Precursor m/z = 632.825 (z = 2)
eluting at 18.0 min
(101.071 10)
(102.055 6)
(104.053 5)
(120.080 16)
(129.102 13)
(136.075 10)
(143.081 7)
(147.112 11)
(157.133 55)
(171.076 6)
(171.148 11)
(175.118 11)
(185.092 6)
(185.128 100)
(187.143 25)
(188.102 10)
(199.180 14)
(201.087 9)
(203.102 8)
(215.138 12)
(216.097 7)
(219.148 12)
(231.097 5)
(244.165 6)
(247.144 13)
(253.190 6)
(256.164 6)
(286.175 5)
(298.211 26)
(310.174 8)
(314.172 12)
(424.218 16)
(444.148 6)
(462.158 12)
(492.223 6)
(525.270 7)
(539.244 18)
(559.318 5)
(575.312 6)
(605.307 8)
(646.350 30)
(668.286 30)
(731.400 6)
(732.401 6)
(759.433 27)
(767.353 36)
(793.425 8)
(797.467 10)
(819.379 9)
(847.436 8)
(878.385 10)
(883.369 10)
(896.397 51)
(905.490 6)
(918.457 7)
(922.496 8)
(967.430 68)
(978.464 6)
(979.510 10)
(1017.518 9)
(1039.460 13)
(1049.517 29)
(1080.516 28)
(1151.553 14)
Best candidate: LALAEVEDNYK
Confidence: 99%
Alternatives: none in contention
Matched intensity: 54%
Cleavages seen: 10 of 10
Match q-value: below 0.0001
Organism: Canis lupus
Order taken from the database: none
Peaks accounted for: b2+ at 185.128; y8+ at 967.430; a2+ at 157.133; y7+ at 896.397; y6+ at 767.353; y5+ at 668.286; y9+ at 1080.516; b3+ at 298.211; y4+ at 539.244; y3+ at 424.218; y10+ at 1151.553; y1-H2O+ at 129.102; int. LAE at 314.172; y1+ at 147.112; y7-H2O+ at 878.385; imm(Y) at 136.075; int. AE at 201.087; y2+ at 310.174; int. ALA at 256.164; imm(E) at 102.055

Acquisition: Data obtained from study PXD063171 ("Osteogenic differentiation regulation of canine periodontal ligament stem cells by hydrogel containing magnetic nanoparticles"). The specimen is from Canis lupus lupus. Recorded for this sample: material: periodontal ligament stem cells. Digestion enzyme: trypsin. Spectrometer: Q Exactive.